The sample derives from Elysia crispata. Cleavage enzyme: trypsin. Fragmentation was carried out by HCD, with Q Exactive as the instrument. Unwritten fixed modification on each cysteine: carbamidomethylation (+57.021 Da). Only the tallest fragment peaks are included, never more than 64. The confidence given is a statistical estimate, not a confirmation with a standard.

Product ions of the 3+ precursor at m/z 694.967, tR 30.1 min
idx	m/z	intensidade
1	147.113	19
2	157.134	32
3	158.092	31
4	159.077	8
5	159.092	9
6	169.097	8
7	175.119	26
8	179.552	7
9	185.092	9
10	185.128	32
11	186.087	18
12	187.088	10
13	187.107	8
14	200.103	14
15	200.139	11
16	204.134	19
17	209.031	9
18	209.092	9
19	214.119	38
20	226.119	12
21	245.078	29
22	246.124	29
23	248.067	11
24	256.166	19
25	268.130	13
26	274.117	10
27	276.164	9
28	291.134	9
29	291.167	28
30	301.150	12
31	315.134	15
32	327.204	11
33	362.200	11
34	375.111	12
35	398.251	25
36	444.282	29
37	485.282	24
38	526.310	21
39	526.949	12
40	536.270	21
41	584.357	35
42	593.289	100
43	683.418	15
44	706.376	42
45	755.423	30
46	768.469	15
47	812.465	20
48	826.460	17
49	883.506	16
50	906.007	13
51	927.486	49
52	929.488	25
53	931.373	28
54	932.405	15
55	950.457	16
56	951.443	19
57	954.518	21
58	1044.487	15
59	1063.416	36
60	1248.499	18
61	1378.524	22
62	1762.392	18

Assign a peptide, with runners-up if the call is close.
1. NAESERDEMADEIGSSASGK | 99%

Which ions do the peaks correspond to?
- y1, 147.113
- y2, 204.134
- y3, 291.167
- y4, 362.200
- y6, 536.270
- y7, 593.289
- y8, 706.376
- y10, 950.457
- b2, 186.087
- b3, 315.134
- b8, 931.373
- b11, 1248.499
- y2-NH3, 187.107
- a2, 158.092

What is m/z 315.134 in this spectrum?
m/z 315.134 is b3: the first 3 residues (NAE), charge 1+.

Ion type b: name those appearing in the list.
b2, b3, b8 and b11.

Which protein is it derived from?
Myosin heavy chain (RRG08_049307, A0AAE1E8I6), residues 1722 to 1741.